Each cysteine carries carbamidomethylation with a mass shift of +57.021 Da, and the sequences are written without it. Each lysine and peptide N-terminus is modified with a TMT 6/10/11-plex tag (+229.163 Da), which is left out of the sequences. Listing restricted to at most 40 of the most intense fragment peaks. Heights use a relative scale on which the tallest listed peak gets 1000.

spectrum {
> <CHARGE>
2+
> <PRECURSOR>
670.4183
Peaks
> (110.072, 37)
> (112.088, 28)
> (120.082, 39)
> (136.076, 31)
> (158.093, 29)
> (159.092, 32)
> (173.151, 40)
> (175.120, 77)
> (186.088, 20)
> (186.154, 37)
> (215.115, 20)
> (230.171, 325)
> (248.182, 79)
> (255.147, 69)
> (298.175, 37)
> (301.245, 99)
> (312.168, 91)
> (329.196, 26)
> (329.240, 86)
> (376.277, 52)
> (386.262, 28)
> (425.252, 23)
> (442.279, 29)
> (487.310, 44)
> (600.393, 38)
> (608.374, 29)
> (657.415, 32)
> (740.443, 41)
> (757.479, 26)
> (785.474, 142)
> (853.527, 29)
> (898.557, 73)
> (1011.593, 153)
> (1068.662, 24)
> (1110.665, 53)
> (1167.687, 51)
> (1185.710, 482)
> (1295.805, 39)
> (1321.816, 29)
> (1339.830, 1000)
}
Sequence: VGTLGQILGPR, 99%
Modifications: only the fixed ones; Molecular formula: C57[13C]4H107N16[15N]O16; Theoretical neutral mass: 1338.8186 Da; Precursor error: +2.6 ppm; Cleavages seen: 10 of 10; From protein: Large ribosomal subunit protein uL1 (rplA, Q0K603); Neutral mass: 1338.822 Da; Peptide ends: one end was not made by the enzyme
Ions assigned:
175.120 → y1 +R
329.196 → y3 +GP
442.279 → y4 +L
740.443 → y7 +GQI
853.527 → y8 +L
1011.593 → y10 +GT
329.240 → b1 +V
386.262 → b2 +G
487.310 → b3 +T
600.393 → b4 +L
657.415 → b5 +G
785.474 → b6 +Q
898.557 → b7 +I
1068.662 → b9 +LG
158.093 → y1-NH3
255.147 → y2-NH3
312.168 → y3-NH3
425.252 → y4-NH3
301.245 → a1
757.479 → a6
1339.830 → precursor
112.088 → immonium R-NH3
230.171 → whole tag

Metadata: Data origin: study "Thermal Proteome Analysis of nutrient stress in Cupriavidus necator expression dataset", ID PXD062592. The origin of the sample is Cupriavidus necator H16. The sample: strain: H16; material: cells. The peptides come from proteins digested with trypsin. The data come from Q Exactive. Where isotope peaks gave a fragment's charge, it was converted to its singly charged m/z.